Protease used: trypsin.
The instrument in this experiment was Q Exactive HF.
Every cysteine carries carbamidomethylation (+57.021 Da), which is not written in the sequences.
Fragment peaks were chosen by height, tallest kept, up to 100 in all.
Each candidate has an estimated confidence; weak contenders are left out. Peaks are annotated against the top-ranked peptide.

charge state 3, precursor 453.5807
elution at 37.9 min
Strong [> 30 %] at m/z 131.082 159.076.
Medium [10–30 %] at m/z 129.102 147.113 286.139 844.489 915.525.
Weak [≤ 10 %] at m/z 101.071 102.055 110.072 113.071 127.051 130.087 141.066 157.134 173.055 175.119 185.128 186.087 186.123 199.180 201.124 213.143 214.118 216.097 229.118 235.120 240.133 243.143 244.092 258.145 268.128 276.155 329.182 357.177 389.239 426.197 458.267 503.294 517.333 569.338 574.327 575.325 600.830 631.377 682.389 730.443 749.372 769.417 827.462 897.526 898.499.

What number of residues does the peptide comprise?
It contains 13 residues.

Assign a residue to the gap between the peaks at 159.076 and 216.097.
Spacing 57.021 -> glycine (G), residue mass 57.021.

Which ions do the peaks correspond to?
147.113 = y1 +K | 276.155 = y2 +E | 389.239 = y3 +L | 517.333 = y4 +K | 631.377 = y5 +N | 730.443 = y6 +V | 844.489 = y7 +N | 915.525 = y8 +A | 458.267 = y8^2 | 600.830 = y11^2 +GDL | 159.076 = b2 +SA | 216.097 = b3 +G | 129.102 = y1-18 | 130.087 = y1-17 | 258.145 = y2-18 | 827.462 = y7-17 | 898.499 = y8-17 | 141.066 = b2-18 | 426.197 = b5-18 | 131.082 = a2 | 157.134 = internal LA-28 | 173.055 = internal GD | 185.128 = internal LA | 186.087 = internal AN | 186.123 = internal NV-28 | 201.124 = internal DL-28 | 214.118 = internal NV | 229.118 = internal DL | 243.143 = internal NK | 244.092 = internal AGD | 286.139 = internal GDL | 357.177 = internal AGDL | 102.055 = immonium E

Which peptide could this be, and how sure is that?
SAGDLANVNKLEK [0.99]

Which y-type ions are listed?
y1, y2, y3, y4, y5, y6, y7, y8 and y11.

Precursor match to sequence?
Calculated m/z 453.5807 implies an error of +0.1 ppm.